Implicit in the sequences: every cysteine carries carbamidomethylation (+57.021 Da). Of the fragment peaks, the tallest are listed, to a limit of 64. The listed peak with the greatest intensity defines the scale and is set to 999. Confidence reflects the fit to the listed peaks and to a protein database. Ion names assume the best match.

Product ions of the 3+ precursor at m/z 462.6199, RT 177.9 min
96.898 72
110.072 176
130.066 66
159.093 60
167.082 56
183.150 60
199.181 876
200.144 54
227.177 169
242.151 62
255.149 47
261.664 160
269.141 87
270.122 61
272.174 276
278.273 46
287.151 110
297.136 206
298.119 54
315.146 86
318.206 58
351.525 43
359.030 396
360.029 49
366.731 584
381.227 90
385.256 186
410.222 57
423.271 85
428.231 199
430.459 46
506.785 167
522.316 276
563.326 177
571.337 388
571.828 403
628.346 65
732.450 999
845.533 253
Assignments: 272.174 = y_2 +PR, 385.256 = y_3 +L, 522.316 = y_4 +H, 261.664 = y_4²⁺, 318.206 = y_5²⁺ +L, 732.450 = y_6 +P, 366.731 = y_6²⁺, 845.533 = y_7 +L, 423.271 = y_7²⁺, 227.177 = b_2 +LI, 255.149 = y_2-NH3, 571.828 = y_9-NH3²⁺, 199.181 = a_2, 242.151 = internal IQ, 287.151 = internal QW-CO, 315.146 = internal QW, 428.231 = internal IQW, 110.072 = imm. H, 159.093 = imm. W
Leading candidate: LIQWLPLHLPR 99%
Monoisotopic mass: 1384.8343 Da; Explained intensity: 69%; Bonds covered: 7 of 10; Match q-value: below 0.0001; Protein match: Acyl-CoA dehydrogenase family member 10 (Acad10, Q8K370); Position in protein: 443-453; Residues whose order the peaks leave open: Q3-W4, P10-R11

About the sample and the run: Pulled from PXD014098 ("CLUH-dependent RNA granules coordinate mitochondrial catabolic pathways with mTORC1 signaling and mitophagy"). Sample: Mus musculus. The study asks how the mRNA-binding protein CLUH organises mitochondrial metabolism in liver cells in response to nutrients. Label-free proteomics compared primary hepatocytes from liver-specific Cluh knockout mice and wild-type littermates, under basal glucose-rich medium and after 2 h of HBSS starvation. Sample details: material: primary hepatocytes; genotype: liver-specific Cluh knockout. The enzyme used for digestion was trypsin. These are HCD spectra acquired on Q Exactive.